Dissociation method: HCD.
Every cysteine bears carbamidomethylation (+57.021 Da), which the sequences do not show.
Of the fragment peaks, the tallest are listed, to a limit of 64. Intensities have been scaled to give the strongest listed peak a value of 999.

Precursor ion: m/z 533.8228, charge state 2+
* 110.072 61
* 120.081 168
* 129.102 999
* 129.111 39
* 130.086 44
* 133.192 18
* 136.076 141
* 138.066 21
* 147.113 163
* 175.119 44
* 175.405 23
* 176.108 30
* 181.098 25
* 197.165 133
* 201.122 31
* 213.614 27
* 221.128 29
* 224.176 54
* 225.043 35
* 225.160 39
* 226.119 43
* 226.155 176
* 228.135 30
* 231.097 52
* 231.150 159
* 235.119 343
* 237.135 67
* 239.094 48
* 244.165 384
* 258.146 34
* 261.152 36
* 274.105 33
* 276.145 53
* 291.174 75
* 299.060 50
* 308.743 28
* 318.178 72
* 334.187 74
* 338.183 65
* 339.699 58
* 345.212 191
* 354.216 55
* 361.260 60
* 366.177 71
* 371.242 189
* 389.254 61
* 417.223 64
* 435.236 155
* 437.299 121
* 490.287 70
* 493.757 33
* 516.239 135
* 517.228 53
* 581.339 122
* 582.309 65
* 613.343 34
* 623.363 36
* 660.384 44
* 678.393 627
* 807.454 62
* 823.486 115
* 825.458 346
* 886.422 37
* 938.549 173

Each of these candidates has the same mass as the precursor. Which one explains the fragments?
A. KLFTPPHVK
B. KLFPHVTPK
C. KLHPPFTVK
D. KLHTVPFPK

The answer is B, KLFPHVTPK.

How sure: confident
Assigned peaks: {"147.11": "y1", "244.17": "y2", "345.21": "y3", "581.34": "y5", "291.17": "y5(2+)", "678.39": "y6", "339.70": "y6(2+)", "825.46": "y7", "938.55": "y8", "389.25": "b3", "623.36": "b5", "823.49": "b7", "129.10": "y1-18", "130.09": "y1-17", "226.16": "y2-18", "660.38": "y6-18", "807.45": "y7-18", "224.18": "b2-18", "225.16": "b2-17", "371.24": "b3-18", "361.26": "a3", "201.12": "int VT", "235.12": "int PH", "237.14": "int HV", "334.19": "int PHV", "338.18": "int HVT", "435.24": "int PHVT", "110.07": "imm(H)", "120.08": "imm(F)"}